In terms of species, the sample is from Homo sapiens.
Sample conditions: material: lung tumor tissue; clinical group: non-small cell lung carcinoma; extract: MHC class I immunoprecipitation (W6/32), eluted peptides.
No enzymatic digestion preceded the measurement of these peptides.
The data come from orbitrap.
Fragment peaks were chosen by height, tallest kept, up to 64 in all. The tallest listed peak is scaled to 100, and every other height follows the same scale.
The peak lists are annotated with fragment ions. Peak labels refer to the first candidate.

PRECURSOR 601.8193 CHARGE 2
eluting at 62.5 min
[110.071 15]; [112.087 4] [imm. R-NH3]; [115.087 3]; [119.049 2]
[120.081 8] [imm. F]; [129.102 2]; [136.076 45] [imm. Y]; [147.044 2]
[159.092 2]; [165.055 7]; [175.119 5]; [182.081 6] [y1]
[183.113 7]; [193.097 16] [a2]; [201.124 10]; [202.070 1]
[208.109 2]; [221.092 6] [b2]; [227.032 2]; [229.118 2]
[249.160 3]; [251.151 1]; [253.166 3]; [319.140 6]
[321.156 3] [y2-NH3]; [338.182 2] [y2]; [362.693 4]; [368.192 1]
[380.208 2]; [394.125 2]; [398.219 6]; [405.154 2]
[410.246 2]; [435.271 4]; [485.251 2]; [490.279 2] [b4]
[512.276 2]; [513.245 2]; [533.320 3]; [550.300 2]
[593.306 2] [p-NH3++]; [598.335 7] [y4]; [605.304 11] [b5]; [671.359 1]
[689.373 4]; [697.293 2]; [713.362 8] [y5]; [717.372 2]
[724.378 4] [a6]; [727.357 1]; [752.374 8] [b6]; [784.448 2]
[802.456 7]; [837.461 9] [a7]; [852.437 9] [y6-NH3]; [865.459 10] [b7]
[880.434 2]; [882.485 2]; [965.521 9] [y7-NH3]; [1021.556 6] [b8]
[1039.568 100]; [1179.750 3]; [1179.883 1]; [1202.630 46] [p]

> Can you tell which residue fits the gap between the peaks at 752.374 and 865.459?
The spacing comes out at 113.085. That corresponds to leucine or isoleucine (L/I), residue mass 113.084.

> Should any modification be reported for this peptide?
The answer is no.

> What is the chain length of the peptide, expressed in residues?
9 residues in total.

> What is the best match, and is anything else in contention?
GYLRDFLRY (prob. 0.99)

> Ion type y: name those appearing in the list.
y1, y2, y4 and y5.